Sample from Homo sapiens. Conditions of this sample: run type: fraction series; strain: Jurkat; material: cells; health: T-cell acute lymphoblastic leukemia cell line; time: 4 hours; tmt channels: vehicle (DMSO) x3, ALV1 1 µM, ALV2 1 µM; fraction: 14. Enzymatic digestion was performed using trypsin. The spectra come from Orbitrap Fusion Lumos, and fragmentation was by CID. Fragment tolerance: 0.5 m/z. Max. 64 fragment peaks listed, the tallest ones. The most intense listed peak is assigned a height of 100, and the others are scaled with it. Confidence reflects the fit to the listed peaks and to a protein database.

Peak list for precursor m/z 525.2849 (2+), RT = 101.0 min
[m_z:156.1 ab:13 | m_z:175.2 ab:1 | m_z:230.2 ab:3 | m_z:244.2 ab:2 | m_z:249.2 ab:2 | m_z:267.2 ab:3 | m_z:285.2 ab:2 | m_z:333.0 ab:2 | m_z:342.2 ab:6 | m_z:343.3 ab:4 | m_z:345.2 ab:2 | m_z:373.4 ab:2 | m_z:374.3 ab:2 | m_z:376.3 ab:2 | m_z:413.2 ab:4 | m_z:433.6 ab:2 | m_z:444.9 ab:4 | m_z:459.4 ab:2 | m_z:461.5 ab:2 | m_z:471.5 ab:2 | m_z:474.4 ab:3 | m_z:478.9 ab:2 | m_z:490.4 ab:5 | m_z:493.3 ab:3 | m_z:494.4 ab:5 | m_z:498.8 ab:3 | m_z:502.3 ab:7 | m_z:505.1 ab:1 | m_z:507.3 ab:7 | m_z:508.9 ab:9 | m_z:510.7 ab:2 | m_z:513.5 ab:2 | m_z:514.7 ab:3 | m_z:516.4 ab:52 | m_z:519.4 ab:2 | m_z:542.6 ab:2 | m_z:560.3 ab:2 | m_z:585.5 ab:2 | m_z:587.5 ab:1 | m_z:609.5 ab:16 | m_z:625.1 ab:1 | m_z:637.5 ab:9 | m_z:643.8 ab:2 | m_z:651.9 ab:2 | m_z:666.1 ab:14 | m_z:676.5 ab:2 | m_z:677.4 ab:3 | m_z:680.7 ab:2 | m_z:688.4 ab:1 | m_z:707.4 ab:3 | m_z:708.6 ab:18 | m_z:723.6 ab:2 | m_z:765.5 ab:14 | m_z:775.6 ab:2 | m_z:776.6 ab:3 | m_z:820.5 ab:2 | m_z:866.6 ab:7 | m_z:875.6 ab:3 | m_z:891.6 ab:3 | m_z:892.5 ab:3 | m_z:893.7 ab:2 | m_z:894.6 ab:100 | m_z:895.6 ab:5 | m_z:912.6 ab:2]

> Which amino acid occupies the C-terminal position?
It is histidine (H).

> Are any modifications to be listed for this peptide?
The answer is yes: a TMT 6/10/11-plex tag on the N-terminus.

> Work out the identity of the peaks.
| m/z | ion |
|---|---|
| 156.1 | y1 |
| 342.2 | y3 |
| 413.2 | y4 |
| 707.4 | y6 |
| 343.3 | b1 |
| 490.4 | b2 |
| 637.5 | b3 |
| 708.6 | b4 |
| 765.5 | b5 |
| 894.6 | b6 |
| 267.2 | y2-18 |
| 609.5 | a3 |
| 866.6 | a6 |
| 516.4 | precursor-18^2 |
| 895.6 | b6 M+1 |

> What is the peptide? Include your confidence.
[TMT6plex]-LFFAGEH (99%)